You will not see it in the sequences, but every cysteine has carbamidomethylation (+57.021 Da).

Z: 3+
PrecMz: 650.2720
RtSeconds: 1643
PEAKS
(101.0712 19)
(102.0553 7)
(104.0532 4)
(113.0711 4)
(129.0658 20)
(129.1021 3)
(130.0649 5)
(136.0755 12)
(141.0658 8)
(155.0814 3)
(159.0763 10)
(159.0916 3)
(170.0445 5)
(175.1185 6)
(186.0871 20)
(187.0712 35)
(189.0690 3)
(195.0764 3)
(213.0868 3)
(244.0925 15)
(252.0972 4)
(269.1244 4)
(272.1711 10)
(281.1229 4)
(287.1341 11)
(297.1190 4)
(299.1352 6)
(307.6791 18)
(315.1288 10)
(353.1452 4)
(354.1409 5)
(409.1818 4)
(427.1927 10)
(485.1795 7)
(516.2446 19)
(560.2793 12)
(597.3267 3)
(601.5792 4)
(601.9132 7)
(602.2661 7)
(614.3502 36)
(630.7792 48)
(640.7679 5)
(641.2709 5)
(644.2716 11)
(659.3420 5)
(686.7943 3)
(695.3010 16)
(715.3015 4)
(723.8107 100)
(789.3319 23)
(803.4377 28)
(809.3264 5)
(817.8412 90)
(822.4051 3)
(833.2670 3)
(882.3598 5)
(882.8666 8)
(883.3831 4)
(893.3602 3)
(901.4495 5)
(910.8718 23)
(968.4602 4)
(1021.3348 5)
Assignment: GAGEGMGEGGDMNGDWRPR [99%]
Chemical formula: C77H117N27O29S2
Theoretical neutral mass: 1947.7952 Da
Mass error: -0.5 ppm
Cleavages seen: 12 of 18
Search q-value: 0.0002
Source protein: Ribosomal protein RPS10 (BN1205_055450, B9PX63)
Measured neutral mass: 1947.794 Da
Interpreted peaks:
723.8107: y13²⁺
817.8412: y15²⁺
630.7792: y11²⁺
614.3502: y4
187.0712: internal GE
789.3319: y14²⁺
910.8718: y17²⁺
186.0871: b3
129.0658: b2
101.0712: a2
516.2446: y8²⁺
307.6791: y4²⁺
695.3010: y12²⁺
244.0925: internal GEG
287.1341: a4
644.2716: precursor-H2O³⁺
272.1711: y2
159.0763: internal GE-CO
315.1288: b4
882.8666: y16²⁺ isotope
485.1795: b6-H2O
602.2661: y10²⁺
102.0553: immonium E
175.1185: y1
809.3264: y15-NH3²⁺
354.1409: b5-H2O
882.3598: y16²⁺
297.1190: b4-H2O
104.0532: immonium M
715.3015: y13-NH3²⁺
159.0916: immonium W
597.3267: y4-NH3
189.0690: internal GM

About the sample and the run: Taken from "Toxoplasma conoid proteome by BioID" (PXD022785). Sample species: Toxoplasma gondii RH. Experimental condition: strain: RH Δku80 TATi; material: tachyzoites; treatment: biotin; dose: 150 µM; time: 24 h; medium: ED1 medium in human foreskin fibroblasts; extract: streptavidin pulldown. Digestion of the proteins employed trypsin. MS used: Q Exactive.